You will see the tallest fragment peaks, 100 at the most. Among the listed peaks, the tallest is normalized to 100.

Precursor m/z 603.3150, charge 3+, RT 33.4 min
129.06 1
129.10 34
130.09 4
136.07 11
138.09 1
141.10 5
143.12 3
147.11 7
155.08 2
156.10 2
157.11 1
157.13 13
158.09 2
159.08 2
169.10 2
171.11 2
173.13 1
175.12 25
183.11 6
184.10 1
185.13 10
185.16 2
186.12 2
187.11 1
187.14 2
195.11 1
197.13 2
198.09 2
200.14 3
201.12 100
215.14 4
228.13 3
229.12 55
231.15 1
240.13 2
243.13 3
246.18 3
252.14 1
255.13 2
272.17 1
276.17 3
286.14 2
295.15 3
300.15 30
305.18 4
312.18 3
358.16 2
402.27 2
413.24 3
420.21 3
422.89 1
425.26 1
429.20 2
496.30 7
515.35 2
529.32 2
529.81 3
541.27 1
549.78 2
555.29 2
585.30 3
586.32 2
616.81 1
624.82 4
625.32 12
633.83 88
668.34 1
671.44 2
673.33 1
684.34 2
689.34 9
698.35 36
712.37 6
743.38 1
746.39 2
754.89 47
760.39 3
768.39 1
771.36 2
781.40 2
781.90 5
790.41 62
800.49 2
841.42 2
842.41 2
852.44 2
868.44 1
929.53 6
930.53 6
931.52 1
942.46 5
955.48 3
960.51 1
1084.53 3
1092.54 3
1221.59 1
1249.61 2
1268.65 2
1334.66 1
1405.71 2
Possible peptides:
- DLALEPARTESEALHR 0.99
Formula: C76H126N24O27
Theoretical neutral mass: 1806.9224 Da
Error: +0.4 ppm
Cleavages seen: 13 of 15
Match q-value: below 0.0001
Protein match: Glycine cleavage system P protein (GDCP, B7G5Z8)
Protein's organism: Phaeodactylum tricornutum
Annotation:
* 175.12 = y_1
* 312.18 = y_2
* 425.26 = y_3
* 496.30 = y_4
* 712.37 = y_6
* 841.42 = y_7
* 942.46 = y_8
* 549.78 = y_9(2+)
* 585.30 = y_10(2+)
* 633.83 = y_11(2+)
* 698.35 = y_12(2+)
* 754.89 = y_13(2+)
* 790.41 = y_14(2+)
* 229.12 = b_2
* 300.15 = b_3
* 413.24 = b_4
* 157.11 = y_1-H2O
* 158.09 = y_1-NH3
* 295.15 = y_2-NH3
* 541.27 = y_9-NH3(2+)
* 1249.61 = y_11-NH3
* 624.82 = y_11-H2O(2+)
* 625.32 = y_11-NH3(2+)
* 689.34 = y_12-H2O(2+)
* 781.40 = y_14-H2O(2+)
* 781.90 = y_14-NH3(2+)
* 201.12 = a_2
* 141.10 = int. PA-CO
* 157.13 = int. LA-CO
* 169.10 = int. PA
* 185.13 = int. LA
* 215.14 = int. LE-CO
* 243.13 = int. LE
* 555.29 = int. PARTE

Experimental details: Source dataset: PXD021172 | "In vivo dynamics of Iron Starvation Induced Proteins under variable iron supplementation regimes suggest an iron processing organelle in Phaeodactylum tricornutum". Material from Phaeodactylum tricornutum was analysed. Sample conditions: material: cells. Digest: trypsin. What were the spectra measured on? Q Exactive Plus.